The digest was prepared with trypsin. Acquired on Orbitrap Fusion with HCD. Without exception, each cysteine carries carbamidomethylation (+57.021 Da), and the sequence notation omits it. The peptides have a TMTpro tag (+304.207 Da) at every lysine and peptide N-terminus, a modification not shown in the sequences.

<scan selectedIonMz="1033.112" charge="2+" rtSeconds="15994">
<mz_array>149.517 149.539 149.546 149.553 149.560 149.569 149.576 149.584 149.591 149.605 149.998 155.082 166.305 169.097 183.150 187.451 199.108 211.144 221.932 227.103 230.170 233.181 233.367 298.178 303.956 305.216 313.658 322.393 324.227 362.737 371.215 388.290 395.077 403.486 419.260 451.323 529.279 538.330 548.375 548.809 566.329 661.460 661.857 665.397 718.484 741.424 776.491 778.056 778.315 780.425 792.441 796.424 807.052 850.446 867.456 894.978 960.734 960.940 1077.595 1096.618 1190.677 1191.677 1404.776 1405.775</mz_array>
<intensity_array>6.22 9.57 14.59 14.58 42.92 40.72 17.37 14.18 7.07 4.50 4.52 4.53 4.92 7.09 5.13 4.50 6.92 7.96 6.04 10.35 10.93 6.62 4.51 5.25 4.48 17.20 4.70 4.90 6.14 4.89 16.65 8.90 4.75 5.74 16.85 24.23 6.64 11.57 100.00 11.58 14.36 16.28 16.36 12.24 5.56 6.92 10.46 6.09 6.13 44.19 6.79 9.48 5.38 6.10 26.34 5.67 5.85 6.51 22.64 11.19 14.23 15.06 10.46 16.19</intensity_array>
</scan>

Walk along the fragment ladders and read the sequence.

Precursor at m/z 1033.112 and 2+, hence neutral mass 2064.209 Da.

y series, read from the C-terminus, beginning at water plus a proton (19.018):
y1 451.323: +432.305 = K(+304.21)
y2 548.375: +97.052 = P
y3 661.460: +113.085 = L/I
y4 776.491: +115.031 = D
What remains between the final y ion and the whole peptide (MH+)? 1288.73 = residues not identified by this step

b ions, from the N-terminus, starting at a proton (1.007):
b1 419.260: +418.253 = N with the terminal +304.21
b2 566.329: +147.069 = F
b3 665.397: +99.068 = V
b4 780.425: +115.028 = D
b5 867.456: +87.031 = S
b7 1077.595: +210.139 = possibly L/I + P
b8 1190.677: +113.082 = L/I
b10 1404.776: +214.099 = possibly D + V
Step from the last b ion to MH+ less water: 642.43 = residues not identified by this step

Between the cleavages of b 1190.677 and y 776.491, by the precursor mass: 99.06 = V

Combined: NFVDS<210.139>LVDLPK. These steps give only the mass of each gap. Mass does not tell L from I, so L stands for either.

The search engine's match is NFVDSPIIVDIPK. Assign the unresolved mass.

- PI: calculated 210.137, observed 210.139
Total: 2064.212 Da calculated, 2064.209 Da from the precursor.

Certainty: firm, 99%
Peak annotations: y1 = 451.323; y2 = 548.375; y3 = 661.460; y4 = 776.491; b1 = 419.260; b2 = 566.329; b3 = 665.397; b4 = 780.425; b5 = 867.456; b7 = 1077.595; b8 = 1190.677; b10 = 1404.776; a2 = 538.330; int(SPI) = 298.178; int(PII) = 324.227; tag ion = 305.216; b8 isotope = 1191.677; b10 isotope = 1405.775